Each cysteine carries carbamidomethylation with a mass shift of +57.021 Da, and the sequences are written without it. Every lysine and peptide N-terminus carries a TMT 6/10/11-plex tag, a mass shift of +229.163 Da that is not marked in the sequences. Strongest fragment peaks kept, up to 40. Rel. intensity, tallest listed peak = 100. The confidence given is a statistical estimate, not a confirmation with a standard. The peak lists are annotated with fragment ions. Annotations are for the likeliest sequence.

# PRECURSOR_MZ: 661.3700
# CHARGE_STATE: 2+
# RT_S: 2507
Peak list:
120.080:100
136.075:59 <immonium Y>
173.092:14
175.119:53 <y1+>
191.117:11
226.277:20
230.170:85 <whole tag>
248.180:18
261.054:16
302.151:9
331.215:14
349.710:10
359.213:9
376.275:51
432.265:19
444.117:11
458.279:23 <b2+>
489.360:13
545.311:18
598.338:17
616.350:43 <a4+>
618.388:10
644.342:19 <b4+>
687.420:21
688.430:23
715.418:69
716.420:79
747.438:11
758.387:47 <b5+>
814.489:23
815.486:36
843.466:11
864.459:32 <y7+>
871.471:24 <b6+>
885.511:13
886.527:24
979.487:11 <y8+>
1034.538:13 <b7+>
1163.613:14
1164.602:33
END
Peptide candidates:
* LDGENIYIR 99%
Formula: C56[13C]4H97N14[15N]O18; Monoisotopic mass: 1320.7241 Da; Precursor error: +1.1 ppm; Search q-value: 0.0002; Taxon: Homo sapiens; Precursor neutral mass: 1320.725 Da; Order not shown by the fragments: G3-E4

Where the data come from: The material is from Homo sapiens. Sample details: strain: SaOS-2; material: osteosarcoma cells; tmt mix: MST4 overexpression and empty vector control, three replicates each. Enzyme used for proteolysis: trypsin. Instrument: Orbitrap Fusion (fragmentation by HCD).